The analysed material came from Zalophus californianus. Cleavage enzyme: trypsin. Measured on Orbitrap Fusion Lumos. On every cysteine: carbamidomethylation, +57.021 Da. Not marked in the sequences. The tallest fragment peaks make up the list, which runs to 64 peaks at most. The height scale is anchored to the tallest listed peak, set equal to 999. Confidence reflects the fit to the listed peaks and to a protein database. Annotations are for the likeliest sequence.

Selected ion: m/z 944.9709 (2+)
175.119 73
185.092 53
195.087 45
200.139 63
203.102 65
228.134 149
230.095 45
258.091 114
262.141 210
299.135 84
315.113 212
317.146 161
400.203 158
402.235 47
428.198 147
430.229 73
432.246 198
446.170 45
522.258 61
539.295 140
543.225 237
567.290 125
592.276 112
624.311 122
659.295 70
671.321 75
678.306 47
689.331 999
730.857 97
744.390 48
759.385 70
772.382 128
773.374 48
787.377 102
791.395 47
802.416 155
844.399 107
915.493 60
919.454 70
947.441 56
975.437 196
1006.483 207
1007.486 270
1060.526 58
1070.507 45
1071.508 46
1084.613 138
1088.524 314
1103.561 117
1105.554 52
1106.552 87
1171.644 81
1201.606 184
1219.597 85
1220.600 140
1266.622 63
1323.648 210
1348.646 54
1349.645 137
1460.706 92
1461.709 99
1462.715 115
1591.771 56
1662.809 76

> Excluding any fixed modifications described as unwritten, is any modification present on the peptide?
None to report.

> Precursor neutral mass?
Result 1887.927 Da; calc: (m/z − 1.00728) × 2.

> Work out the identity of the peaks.
175.119  y1 +R
678.306  y6
791.395  y7 +L
919.454  y9 +GA
1006.483  y10 +S
1105.554  y11 +V
1219.597  y12 +N
1348.646  y13 +E
1461.709  y14 +L
228.134  b2 +VQ
773.374  y7-H2O
1088.524  y11-NH3
787.377  y15-NH3(2+)
200.139  a2
1462.715  y14 iso1

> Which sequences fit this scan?
VQAELENVSGALSEAESR (almost certain)

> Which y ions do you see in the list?
y1, y6, y7, y9, y10, y11, y12, y13 and y14.

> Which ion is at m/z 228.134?
The signal at m/z 228.134 corresponds to b2, namely the first 2 residues (VQ), charge 1+.

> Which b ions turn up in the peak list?
b2.